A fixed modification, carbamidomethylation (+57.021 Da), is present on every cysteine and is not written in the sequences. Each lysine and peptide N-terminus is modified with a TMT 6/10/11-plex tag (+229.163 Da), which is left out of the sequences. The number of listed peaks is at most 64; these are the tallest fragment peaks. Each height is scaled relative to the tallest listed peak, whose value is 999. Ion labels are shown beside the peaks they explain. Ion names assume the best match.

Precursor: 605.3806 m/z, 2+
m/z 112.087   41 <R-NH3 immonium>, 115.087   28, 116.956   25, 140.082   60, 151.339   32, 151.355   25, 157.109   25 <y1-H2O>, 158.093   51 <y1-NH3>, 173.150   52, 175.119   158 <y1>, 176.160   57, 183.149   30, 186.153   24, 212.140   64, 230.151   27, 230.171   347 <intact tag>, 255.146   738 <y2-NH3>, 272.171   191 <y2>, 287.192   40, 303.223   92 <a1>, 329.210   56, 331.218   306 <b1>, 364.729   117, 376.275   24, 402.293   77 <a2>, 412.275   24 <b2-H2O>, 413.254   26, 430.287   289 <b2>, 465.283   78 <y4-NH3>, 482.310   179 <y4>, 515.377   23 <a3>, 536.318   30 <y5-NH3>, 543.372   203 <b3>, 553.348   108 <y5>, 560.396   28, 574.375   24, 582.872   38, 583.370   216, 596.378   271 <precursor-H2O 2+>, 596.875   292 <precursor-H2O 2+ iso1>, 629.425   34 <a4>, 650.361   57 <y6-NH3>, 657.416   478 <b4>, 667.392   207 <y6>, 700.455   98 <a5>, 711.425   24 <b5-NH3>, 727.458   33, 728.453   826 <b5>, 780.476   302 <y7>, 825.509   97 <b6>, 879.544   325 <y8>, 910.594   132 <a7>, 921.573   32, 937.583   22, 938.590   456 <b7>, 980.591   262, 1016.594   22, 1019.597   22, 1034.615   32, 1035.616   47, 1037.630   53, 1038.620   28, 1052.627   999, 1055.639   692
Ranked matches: {"TVLNAPLPR": "secure"}
Modified residues: only the fixed ones | Elemental formula: C52[13C]4H97N14[15N]O14 | Calculated monoisotopic mass: 1208.7444 Da | Backbone bonds with an ion: 8 of 8 | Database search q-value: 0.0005 | Protein match: BAR domain-containing protein (CHLRE_09g392500v5, A8IZS7) | Protein positions: 69-77 | Measured neutral mass: 1208.747 Da | Stretches of unproven order: none

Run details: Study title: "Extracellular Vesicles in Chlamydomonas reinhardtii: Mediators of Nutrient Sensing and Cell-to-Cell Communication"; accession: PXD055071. The specimen is from Chlamydomonas reinhardtii. Recorded for this sample: material: extracellular vesicles from culture medium. The protease used was trypsin. The spectra come from Orbitrap Fusion, and fragmentation was by HCD.